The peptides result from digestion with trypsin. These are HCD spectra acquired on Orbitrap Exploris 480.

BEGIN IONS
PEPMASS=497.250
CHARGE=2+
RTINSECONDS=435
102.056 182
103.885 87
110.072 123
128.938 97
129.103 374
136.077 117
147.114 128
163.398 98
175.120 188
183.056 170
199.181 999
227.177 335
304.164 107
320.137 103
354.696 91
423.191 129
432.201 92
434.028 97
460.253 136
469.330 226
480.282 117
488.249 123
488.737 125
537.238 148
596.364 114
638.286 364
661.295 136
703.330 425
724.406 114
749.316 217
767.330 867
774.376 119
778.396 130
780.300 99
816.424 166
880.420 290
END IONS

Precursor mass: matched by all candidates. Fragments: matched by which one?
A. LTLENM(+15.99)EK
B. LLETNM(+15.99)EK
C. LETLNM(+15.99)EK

B, sequence LLETNM(+15.99)EK. The matched b and y ions number 4 for A, 7 for B and 4 for C.

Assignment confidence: 99%
Annotation: y1 (147.114); y3 (423.191); y4 (537.238); y5 (638.286); y6 (767.330); y7 (880.420); b2 (227.177); y1-H2O (129.103); y6-CH4SO (703.330); y6-H2O (749.316); y7-NH3 2+ (432.201); a2 (199.181); p-H2O 2+ (488.249); p-NH3 2+ (488.737); imm(E) (102.056)